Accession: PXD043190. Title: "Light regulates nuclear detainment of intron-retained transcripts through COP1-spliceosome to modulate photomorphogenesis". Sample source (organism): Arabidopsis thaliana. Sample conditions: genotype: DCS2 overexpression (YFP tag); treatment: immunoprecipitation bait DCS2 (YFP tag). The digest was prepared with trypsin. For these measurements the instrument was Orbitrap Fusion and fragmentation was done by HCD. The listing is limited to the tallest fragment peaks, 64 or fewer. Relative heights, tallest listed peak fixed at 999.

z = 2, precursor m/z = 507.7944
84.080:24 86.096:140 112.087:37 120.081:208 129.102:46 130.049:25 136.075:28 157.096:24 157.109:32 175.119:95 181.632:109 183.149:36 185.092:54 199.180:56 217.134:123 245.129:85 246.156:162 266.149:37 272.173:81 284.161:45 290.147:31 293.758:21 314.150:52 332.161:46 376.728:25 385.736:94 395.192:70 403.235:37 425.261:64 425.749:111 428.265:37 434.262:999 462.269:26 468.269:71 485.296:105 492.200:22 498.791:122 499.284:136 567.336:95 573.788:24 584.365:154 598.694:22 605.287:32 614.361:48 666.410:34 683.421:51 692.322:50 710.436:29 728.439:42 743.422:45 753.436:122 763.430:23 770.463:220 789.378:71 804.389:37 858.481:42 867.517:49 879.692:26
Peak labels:
mz,ion
175.119,y_1
272.173,y_2
485.296,y_4
584.365,y_5
770.463,y_7
385.736,y_7++
867.517,y_8
434.262,y_8++
245.129,b_2
332.161,b_3
743.422,b_7
157.109,y_1-H2O
468.269,y_4-NH3
567.336,y_5-NH3
666.410,y_6-NH3
753.436,y_7-NH3
376.728,y_7-H2O++
425.261,y_8-H2O++
425.749,y_8-NH3++
314.150,b_3-H2O
217.134,a_2
498.791,p-H2O++
499.284,p-NH3++
129.102,int. VG-CO
157.096,int. VG
185.092,int. PS
266.149,int. PSV-H2O
284.161,int. PSV
112.087,imm(R-NH3)
120.081,imm(F)
Best hit: FPSVVGRPR
Match confidence: near certain
Modified residues: none
Formula: C46H75N15O11
Matched intensity: 72%
Cleavages seen: 7 of 8
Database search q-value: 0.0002
Measured neutral mass: 1013.574 Da